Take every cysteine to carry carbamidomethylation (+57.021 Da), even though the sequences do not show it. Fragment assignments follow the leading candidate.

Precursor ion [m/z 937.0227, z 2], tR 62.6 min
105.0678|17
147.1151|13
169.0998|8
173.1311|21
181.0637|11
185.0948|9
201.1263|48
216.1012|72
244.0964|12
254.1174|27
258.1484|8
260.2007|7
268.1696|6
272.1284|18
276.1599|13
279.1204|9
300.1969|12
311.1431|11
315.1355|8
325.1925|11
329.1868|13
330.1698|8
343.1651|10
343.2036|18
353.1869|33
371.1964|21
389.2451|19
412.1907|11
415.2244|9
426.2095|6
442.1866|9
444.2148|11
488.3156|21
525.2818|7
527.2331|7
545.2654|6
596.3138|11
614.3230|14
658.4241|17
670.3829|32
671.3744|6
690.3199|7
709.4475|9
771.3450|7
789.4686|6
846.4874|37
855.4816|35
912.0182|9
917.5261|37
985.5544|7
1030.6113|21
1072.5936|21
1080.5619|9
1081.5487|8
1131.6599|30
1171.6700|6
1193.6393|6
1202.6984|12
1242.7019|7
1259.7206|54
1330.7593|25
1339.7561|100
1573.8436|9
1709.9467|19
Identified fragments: {"y13": 1259.7206, "b2": 201.1263, "y8": 846.4874, "y9": 917.5261, "y11": 1131.6599, "y14": 1330.7593, "a2": 173.1311, "y10": 1030.6113, "y4": 488.3156, "y3": 389.2451, "int. GATL": 343.2036, "y6": 658.4241, "b6": 614.3230, "y2": 276.1599, "y1": 147.1151, "b3": 300.1969, "y12": 1202.6984, "b6-18": 596.3138, "int. VDQ": 343.1651, "y16": 1573.8436, "b4": 415.2244, "y2-18": 258.1484, "int. DQA": 315.1355, "y13-17": 1242.7019, "y7": 789.4686}
Peptide call: SLVDQAGATLAGMGIVIEK
ID confidence: almost certain, 99%
Modified residues: none; Intensity explained: 43%; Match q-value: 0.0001; Source protein: Xanthine phosphoribosyltransferase (xpt, A0A1D2K871); Protein positions: 138-156; Measured neutral mass: 1872.031 Da

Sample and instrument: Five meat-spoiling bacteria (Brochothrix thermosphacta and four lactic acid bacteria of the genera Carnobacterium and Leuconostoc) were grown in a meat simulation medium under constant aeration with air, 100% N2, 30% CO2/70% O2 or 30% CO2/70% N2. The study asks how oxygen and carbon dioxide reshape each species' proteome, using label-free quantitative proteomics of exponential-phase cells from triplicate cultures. Experimental condition: material: bacterial cells; medium: meat simulation medium; time: exponential growth phase. The proteins underwent trypsin digestion. Spectra were acquired by HCD fragmentation; the instrument was Q Exactive HF-X.